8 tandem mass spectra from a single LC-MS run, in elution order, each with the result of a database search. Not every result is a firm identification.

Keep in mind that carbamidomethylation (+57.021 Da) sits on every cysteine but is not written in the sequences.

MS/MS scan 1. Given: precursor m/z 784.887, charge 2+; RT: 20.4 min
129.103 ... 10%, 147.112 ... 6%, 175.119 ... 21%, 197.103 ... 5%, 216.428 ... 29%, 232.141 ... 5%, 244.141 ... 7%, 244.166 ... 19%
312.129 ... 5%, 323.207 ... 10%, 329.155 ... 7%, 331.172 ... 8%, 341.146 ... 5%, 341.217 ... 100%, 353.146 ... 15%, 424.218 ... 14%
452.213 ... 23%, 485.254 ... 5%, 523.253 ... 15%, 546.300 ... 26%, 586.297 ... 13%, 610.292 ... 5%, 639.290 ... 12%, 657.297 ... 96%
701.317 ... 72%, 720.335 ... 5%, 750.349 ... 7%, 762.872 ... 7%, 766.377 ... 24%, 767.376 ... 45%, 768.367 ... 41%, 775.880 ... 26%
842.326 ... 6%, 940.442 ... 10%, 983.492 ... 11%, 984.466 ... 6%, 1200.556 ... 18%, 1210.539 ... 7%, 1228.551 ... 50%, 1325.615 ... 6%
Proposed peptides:
- SRSPGTPAGEGSGSPPK [0.99]
Calculated mass: 1567.7590 Da
Fragment annotation:
129.103 ... 10% <y1-H2O>, 147.112 ... 6% <y1>, 175.119 ... 21% <unknown>, 197.103 ... 5% <unknown>, 216.428 ... 29% <unknown>, 232.141 ... 5% <unknown>, 244.141 ... 7% <b2>, 244.166 ... 19% <y2>
312.129 ... 5% <unknown>, 323.207 ... 10% <y3-H2O>, 329.155 ... 7% <unknown>, 331.172 ... 8% <b3>, 341.146 ... 5% <unknown>, 341.217 ... 100% <y3>, 353.146 ... 15% <unknown>, 424.218 ... 14% <internal-PGTPA>
452.213 ... 23% <unknown>, 485.254 ... 5% <b5>, 523.253 ... 15% <unknown>, 546.300 ... 26% <unknown>, 586.297 ... 13% <b6>, 610.292 ... 5% <unknown>, 639.290 ... 12% <unknown>, 657.297 ... 96% <unknown>
701.317 ... 72% <unknown>, 720.335 ... 5% <unknown>, 750.349 ... 7% <unknown>, 762.872 ... 7% <unknown>, 766.377 ... 24% <unknown>, 767.376 ... 45% <unknown>, 768.367 ... 41% <unknown>, 775.880 ... 26% <prec-H2O++>
842.326 ... 6% <unknown>, 940.442 ... 10% <b10>, 983.492 ... 11% <y11>, 984.466 ... 6% <unknown>, 1200.556 ... 18% <a14>, 1210.539 ... 7% <b14-H2O>, 1228.551 ... 50% <b14>, 1325.615 ... 6% <b15>

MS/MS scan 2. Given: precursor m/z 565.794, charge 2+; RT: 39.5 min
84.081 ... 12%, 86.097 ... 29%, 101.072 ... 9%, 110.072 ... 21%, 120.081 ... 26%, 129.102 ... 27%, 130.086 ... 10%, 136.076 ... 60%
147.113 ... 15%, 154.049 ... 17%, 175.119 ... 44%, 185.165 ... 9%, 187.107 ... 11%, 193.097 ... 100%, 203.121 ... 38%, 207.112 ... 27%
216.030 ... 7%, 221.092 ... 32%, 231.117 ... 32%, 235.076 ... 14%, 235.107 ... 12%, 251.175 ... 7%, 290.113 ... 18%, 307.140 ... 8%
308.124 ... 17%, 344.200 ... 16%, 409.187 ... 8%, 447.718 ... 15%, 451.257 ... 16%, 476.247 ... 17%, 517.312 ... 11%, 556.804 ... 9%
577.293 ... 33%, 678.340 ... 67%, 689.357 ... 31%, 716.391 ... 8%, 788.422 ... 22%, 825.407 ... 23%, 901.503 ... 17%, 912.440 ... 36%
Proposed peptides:
- SAQQALELDR [0.60]
Fragment annotation:
84.081 ... 12% <unknown>, 86.097 ... 29% <Imm-L/I>, 101.072 ... 9% <Imm-Q>, 110.072 ... 21% <unknown>, 120.081 ... 26% <unknown>, 129.102 ... 27% <unknown>, 130.086 ... 10% <unknown>, 136.076 ... 60% <unknown>
147.113 ... 15% <unknown>, 154.049 ... 17% <unknown>, 175.119 ... 44% <y1>, 185.165 ... 9% <unknown>, 187.107 ... 11% <unknown>, 193.097 ... 100% <unknown>, 203.121 ... 38% <unknown>, 207.112 ... 27% <unknown>
216.030 ... 7% <unknown>, 221.092 ... 32% <unknown>, 231.117 ... 32% <unknown>, 235.076 ... 14% <unknown>, 235.107 ... 12% <unknown>, 251.175 ... 7% <unknown>, 290.113 ... 18% <unknown>, 307.140 ... 8% <unknown>
308.124 ... 17% <unknown>, 344.200 ... 16% <unknown>, 409.187 ... 8% <unknown>, 447.718 ... 15% <unknown>, 451.257 ... 16% <unknown>, 476.247 ... 17% <unknown>, 517.312 ... 11% <unknown>, 556.804 ... 9% <unknown>
577.293 ... 33% <unknown>, 678.340 ... 67% <unknown>, 689.357 ... 31% <unknown>, 716.391 ... 8% <y6>, 788.422 ... 22% <unknown>, 825.407 ... 23% <unknown>, 901.503 ... 17% <unknown>, 912.440 ... 36% <unknown>
Probable co-eluting peptide: GYSFTTTAER (2+, m/z 566.77): b2 221.092, b3 308.124, y4 476.247, y5 577.293, y6 678.340, y7 825.407, y8 912.440

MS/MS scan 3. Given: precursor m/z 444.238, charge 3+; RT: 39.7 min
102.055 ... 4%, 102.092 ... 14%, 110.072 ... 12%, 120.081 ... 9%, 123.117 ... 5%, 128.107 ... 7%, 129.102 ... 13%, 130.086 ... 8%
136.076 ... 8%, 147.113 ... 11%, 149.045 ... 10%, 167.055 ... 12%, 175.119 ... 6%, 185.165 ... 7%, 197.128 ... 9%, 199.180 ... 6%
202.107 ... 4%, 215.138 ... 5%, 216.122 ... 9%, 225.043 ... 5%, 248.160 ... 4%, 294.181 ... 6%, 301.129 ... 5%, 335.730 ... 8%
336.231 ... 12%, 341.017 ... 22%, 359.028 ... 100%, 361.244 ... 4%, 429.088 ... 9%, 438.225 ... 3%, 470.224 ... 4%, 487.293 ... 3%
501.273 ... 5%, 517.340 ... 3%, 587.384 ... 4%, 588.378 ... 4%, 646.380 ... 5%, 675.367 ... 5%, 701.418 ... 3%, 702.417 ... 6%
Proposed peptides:
- VTEHNETILFK [0.90]
Calculated mass: 1329.6929 Da
Fragment annotation:
102.055 ... 4% <Imm-E>, 102.092 ... 14% <unknown>, 110.072 ... 12% <Imm-H>, 120.081 ... 9% <Imm-F>, 123.117 ... 5% <unknown>, 128.107 ... 7% <unknown>, 129.102 ... 13% <y1-H2O>, 130.086 ... 8% <y1-NH3>
136.076 ... 8% <unknown>, 147.113 ... 11% <y1>, 149.045 ... 10% <unknown>, 167.055 ... 12% <unknown>, 175.119 ... 6% <unknown>, 185.165 ... 7% <unknown>, 197.128 ... 9% <unknown>, 199.180 ... 6% <unknown>
202.107 ... 4% <unknown>, 215.138 ... 5% <unknown>, 216.122 ... 9% <unknown>, 225.043 ... 5% <unknown>, 248.160 ... 4% <unknown>, 294.181 ... 6% <y2>, 301.129 ... 5% <unknown>, 335.730 ... 8% <unknown>
336.231 ... 12% <unknown>, 341.017 ... 22% <unknown>, 359.028 ... 100% <unknown>, 361.244 ... 4% <unknown>, 429.088 ... 9% <unknown>, 438.225 ... 3% <unknown>, 470.224 ... 4% <unknown>, 487.293 ... 3% <unknown>
501.273 ... 5% <y8++>, 517.340 ... 3% <unknown>, 587.384 ... 4% <unknown>, 588.378 ... 4% <unknown>, 646.380 ... 5% <unknown>, 675.367 ... 5% <unknown>, 701.418 ... 3% <unknown>, 702.417 ... 6% <unknown>

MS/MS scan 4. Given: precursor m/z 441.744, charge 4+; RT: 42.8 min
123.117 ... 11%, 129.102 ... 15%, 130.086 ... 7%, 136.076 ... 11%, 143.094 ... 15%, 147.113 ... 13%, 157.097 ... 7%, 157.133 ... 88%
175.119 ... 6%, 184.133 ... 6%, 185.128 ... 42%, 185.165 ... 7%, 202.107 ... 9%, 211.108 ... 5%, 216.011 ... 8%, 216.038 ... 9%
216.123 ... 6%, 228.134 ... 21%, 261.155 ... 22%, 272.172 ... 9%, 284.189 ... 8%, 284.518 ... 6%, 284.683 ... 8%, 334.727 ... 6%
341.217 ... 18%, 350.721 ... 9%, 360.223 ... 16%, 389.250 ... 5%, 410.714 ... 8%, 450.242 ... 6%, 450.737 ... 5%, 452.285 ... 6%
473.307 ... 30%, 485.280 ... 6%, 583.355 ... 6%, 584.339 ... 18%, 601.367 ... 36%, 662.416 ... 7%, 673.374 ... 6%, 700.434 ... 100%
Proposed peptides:
- QRPPTVVSPEFHTLR [0.90]
Calculated mass: 1762.9479 Da
Fragment annotation:
123.117 ... 11% <unknown>, 129.102 ... 15% <unknown>, 130.086 ... 7% <unknown>, 136.076 ... 11% <unknown>, 143.094 ... 15% <unknown>, 147.113 ... 13% <unknown>, 157.097 ... 7% <unknown>, 157.133 ... 88% <unknown>
175.119 ... 6% <y1>, 184.133 ... 6% <unknown>, 185.128 ... 42% <unknown>, 185.165 ... 7% <unknown>, 202.107 ... 9% <unknown>, 211.108 ... 5% <unknown>, 216.011 ... 8% <unknown>, 216.038 ... 9% <unknown>
216.123 ... 6% <unknown>, 228.134 ... 21% <unknown>, 261.155 ... 22% <unknown>, 272.172 ... 9% <unknown>, 284.189 ... 8% <unknown>, 284.518 ... 6% <unknown>, 284.683 ... 8% <unknown>, 334.727 ... 6% <unknown>
341.217 ... 18% <unknown>, 350.721 ... 9% <unknown>, 360.223 ... 16% <unknown>, 389.250 ... 5% <y3>, 410.714 ... 8% <unknown>, 450.242 ... 6% <y7++>, 450.737 ... 5% <unknown>, 452.285 ... 6% <unknown>
473.307 ... 30% <unknown>, 485.280 ... 6% <unknown>, 583.355 ... 6% <unknown>, 584.339 ... 18% <unknown>, 601.367 ... 36% <unknown>, 662.416 ... 7% <unknown>, 673.374 ... 6% <y5>, 700.434 ... 100% <unknown>

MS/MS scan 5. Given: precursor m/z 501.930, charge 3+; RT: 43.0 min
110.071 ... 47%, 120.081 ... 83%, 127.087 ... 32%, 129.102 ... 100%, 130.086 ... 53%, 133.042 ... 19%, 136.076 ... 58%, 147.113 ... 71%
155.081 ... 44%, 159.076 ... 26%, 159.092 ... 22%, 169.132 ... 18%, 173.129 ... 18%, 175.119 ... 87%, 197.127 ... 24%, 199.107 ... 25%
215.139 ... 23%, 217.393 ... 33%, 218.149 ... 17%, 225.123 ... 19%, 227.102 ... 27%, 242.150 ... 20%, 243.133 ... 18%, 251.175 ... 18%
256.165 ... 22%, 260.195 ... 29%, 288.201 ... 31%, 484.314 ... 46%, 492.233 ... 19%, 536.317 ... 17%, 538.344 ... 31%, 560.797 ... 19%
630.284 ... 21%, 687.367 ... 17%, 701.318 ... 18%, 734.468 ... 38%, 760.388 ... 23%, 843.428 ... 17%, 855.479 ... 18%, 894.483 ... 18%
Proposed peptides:
- GPAGTPECPVLIHR [0.90]
Calculated mass: 1502.7664 Da
Fragment annotation:
110.071 ... 47% <Imm-H>, 120.081 ... 83% <unknown>, 127.087 ... 32% <a2>, 129.102 ... 100% <unknown>, 130.086 ... 53% <unknown>, 133.042 ... 19% <Imm-C(cam)>, 136.076 ... 58% <unknown>, 147.113 ... 71% <unknown>
155.081 ... 44% <b2>, 159.076 ... 26% <unknown>, 159.092 ... 22% <unknown>, 169.132 ... 18% <unknown>, 173.129 ... 18% <unknown>, 175.119 ... 87% <y1>, 197.127 ... 24% <unknown>, 199.107 ... 25% <unknown>
215.139 ... 23% <unknown>, 217.393 ... 33% <unknown>, 218.149 ... 17% <unknown>, 225.123 ... 19% <unknown>, 227.102 ... 27% <unknown>, 242.150 ... 20% <unknown>, 243.133 ... 18% <unknown>, 251.175 ... 18% <unknown>
256.165 ... 22% <unknown>, 260.195 ... 29% <unknown>, 288.201 ... 31% <unknown>, 484.314 ... 46% <unknown>, 492.233 ... 19% <unknown>, 536.317 ... 17% <unknown>, 538.344 ... 31% <y4>, 560.797 ... 19% <y9++>
630.284 ... 21% <unknown>, 687.367 ... 17% <unknown>, 701.318 ... 18% <unknown>, 734.468 ... 38% <y6>, 760.388 ... 23% <unknown>, 843.428 ... 17% <unknown>, 855.479 ... 18% <unknown>, 894.483 ... 18% <y7>

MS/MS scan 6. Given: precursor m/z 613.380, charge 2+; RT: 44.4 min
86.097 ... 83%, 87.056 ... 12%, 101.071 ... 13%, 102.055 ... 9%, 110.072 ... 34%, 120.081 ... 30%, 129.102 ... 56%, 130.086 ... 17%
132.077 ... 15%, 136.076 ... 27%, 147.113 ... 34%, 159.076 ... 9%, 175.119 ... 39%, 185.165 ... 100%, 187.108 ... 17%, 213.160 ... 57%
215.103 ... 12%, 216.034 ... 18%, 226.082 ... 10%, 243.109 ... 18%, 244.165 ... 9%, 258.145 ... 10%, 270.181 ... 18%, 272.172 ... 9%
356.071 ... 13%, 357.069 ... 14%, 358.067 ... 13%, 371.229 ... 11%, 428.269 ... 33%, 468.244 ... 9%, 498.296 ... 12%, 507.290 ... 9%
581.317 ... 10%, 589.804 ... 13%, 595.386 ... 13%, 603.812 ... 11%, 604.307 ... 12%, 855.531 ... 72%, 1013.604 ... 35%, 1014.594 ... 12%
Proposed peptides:
- LVGTPGAELLKK [0.90]
Calculated mass: 1224.7442 Da
Fragment annotation:
86.097 ... 83% <Imm-L/I>, 87.056 ... 12% <unknown>, 101.071 ... 13% <unknown>, 102.055 ... 9% <Imm-E>, 110.072 ... 34% <unknown>, 120.081 ... 30% <unknown>, 129.102 ... 56% <y1-H2O>, 130.086 ... 17% <y1-NH3>
132.077 ... 15% <unknown>, 136.076 ... 27% <unknown>, 147.113 ... 34% <y1>, 159.076 ... 9% <internal-GT>, 175.119 ... 39% <unknown>, 185.165 ... 100% <a2>, 187.108 ... 17% <unknown>, 213.160 ... 57% <b2>
215.103 ... 12% <unknown>, 216.034 ... 18% <unknown>, 226.082 ... 10% <unknown>, 243.109 ... 18% <unknown>, 244.165 ... 9% <unknown>, 258.145 ... 10% <internal-VGT>, 270.181 ... 18% <b3>, 272.172 ... 9% <unknown>
356.071 ... 13% <unknown>, 357.069 ... 14% <unknown>, 358.067 ... 13% <unknown>, 371.229 ... 11% <b4>, 428.269 ... 33% <y8++>, 468.244 ... 9% <internal-PGAEL>, 498.296 ... 12% <y10-H2O++>, 507.290 ... 9% <b6-H2O>
581.317 ... 10% <unknown>, 589.804 ... 13% <unknown>, 595.386 ... 13% <unknown>, 603.812 ... 11% <unknown>, 604.307 ... 12% <unknown>, 855.531 ... 72% <y8>, 1013.604 ... 35% <y10>, 1014.594 ... 12% <unknown>

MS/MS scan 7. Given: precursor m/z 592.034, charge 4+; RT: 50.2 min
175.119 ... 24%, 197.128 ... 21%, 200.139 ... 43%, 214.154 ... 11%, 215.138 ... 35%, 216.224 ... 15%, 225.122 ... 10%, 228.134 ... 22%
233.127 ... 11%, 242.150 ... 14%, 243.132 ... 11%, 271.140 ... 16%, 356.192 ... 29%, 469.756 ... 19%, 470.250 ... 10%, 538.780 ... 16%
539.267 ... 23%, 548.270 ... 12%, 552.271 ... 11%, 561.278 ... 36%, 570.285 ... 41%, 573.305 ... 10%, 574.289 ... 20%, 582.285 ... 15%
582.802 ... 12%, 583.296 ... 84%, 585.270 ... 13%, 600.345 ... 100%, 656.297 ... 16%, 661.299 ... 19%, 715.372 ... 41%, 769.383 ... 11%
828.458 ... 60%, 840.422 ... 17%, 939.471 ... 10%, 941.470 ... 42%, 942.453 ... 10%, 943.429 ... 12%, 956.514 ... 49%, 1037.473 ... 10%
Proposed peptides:
- AAQLPYDVQHADIDYM[Oxidation]DQKK [0.60]
Fragment annotation:
175.119 ... 24% <unknown>, 197.128 ... 21% <unknown>, 200.139 ... 43% <unknown>, 214.154 ... 11% <unknown>, 215.138 ... 35% <unknown>, 216.224 ... 15% <unknown>, 225.122 ... 10% <unknown>, 228.134 ... 22% <unknown>
233.127 ... 11% <unknown>, 242.150 ... 14% <unknown>, 243.132 ... 11% <unknown>, 271.140 ... 16% <b3>, 356.192 ... 29% <unknown>, 469.756 ... 19% <unknown>, 470.250 ... 10% <unknown>, 538.780 ... 16% <unknown>
539.267 ... 23% <unknown>, 548.270 ... 12% <unknown>, 552.271 ... 11% <unknown>, 561.278 ... 36% <unknown>, 570.285 ... 41% <unknown>, 573.305 ... 10% <unknown>, 574.289 ... 20% <unknown>, 582.285 ... 15% <unknown>
582.802 ... 12% <unknown>, 583.296 ... 84% <unknown>, 585.270 ... 13% <unknown>, 600.345 ... 100% <unknown>, 656.297 ... 16% <unknown>, 661.299 ... 19% <y16+++>, 715.372 ... 41% <unknown>, 769.383 ... 11% <b14++>
828.458 ... 60% <unknown>, 840.422 ... 17% <b8-H2O>, 939.471 ... 10% <unknown>, 941.470 ... 42% <unknown>, 942.453 ... 10% <unknown>, 943.429 ... 12% <y7>, 956.514 ... 49% <unknown>, 1037.473 ... 10% <unknown>

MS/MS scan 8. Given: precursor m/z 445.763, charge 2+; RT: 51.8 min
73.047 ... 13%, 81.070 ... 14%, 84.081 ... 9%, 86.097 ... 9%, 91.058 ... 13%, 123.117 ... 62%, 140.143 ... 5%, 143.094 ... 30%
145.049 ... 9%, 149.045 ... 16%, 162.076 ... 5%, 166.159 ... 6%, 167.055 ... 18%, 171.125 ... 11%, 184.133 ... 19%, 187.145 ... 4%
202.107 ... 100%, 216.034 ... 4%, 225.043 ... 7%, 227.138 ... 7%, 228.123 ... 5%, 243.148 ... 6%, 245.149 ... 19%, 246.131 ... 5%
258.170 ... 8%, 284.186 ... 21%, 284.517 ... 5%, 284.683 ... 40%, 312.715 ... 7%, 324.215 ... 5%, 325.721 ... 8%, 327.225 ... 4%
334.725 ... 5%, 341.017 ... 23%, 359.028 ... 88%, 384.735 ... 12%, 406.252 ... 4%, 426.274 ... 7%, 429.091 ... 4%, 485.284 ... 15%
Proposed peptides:
- STLELSLK [0.60]
Fragment annotation:
73.047 ... 13% <unknown>, 81.070 ... 14% <unknown>, 84.081 ... 9% <Imm-K-NH3>, 86.097 ... 9% <Imm-L/I>, 91.058 ... 13% <unknown>, 123.117 ... 62% <unknown>, 140.143 ... 5% <unknown>, 143.094 ... 30% <unknown>
145.049 ... 9% <unknown>, 149.045 ... 16% <unknown>, 162.076 ... 5% <unknown>, 166.159 ... 6% <unknown>, 167.055 ... 18% <unknown>, 171.125 ... 11% <unknown>, 184.133 ... 19% <unknown>, 187.145 ... 4% <unknown>
202.107 ... 100% <unknown>, 216.034 ... 4% <unknown>, 225.043 ... 7% <unknown>, 227.138 ... 7% <unknown>, 228.123 ... 5% <unknown>, 243.148 ... 6% <unknown>, 245.149 ... 19% <unknown>, 246.131 ... 5% <unknown>
258.170 ... 8% <unknown>, 284.186 ... 21% <unknown>, 284.517 ... 5% <unknown>, 284.683 ... 40% <unknown>, 312.715 ... 7% <unknown>, 324.215 ... 5% <unknown>, 325.721 ... 8% <unknown>, 327.225 ... 4% <unknown>
334.725 ... 5% <unknown>, 341.017 ... 23% <unknown>, 359.028 ... 88% <unknown>, 384.735 ... 12% <unknown>, 406.252 ... 4% <unknown>, 426.274 ... 7% <unknown>, 429.091 ... 4% <unknown>, 485.284 ... 15% <unknown>

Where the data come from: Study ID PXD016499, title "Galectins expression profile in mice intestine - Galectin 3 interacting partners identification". Organism: Mus musculus. Sample details: strain: C57BL/6; material: jejunum enterocytes. The digestion used trypsin. MS2 fragmentation method: HCD.